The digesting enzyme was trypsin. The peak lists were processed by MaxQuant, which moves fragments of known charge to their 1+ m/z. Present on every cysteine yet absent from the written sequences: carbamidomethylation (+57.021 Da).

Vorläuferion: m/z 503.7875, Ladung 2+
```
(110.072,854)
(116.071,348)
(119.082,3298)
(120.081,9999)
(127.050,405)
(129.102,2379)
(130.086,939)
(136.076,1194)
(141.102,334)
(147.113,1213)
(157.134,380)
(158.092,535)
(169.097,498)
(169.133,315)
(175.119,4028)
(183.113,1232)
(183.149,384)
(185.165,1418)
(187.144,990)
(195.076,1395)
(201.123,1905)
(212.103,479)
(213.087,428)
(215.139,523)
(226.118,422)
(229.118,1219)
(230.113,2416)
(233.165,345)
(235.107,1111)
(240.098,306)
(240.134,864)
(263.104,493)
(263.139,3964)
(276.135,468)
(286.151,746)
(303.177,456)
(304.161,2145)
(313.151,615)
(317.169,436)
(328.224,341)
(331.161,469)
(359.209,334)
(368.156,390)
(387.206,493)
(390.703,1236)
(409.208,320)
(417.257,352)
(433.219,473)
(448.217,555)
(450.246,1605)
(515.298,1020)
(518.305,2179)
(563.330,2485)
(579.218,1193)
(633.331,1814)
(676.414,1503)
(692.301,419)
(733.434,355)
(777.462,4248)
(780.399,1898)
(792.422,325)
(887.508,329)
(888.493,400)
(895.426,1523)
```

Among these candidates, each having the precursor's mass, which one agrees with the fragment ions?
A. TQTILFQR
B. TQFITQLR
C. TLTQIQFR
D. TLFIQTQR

Best fit: A
Matched fragment ions of the b and y series: 8 for A, 3 for B, 5 for C and 4 for D.

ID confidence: firm
Assigned peaks: y1 at 175.119, y2 at 303.177, y3 at 450.246, y4 at 563.330, y5 at 676.414, y6 at 777.462, b2 at 230.113, b3 at 331.161, y1-NH3 at 158.092, y2-NH3 at 286.151, y3-NH3 at 433.219, y7-H2O at 887.508, y7-NH3 at 888.493, b2-H2O at 212.103, b2-NH3 at 213.087, b3-H2O at 313.151, internal TI-CO at 187.144, internal TI at 215.139, internal FQ at 276.135, internal TIL at 328.224, immonium F at 120.081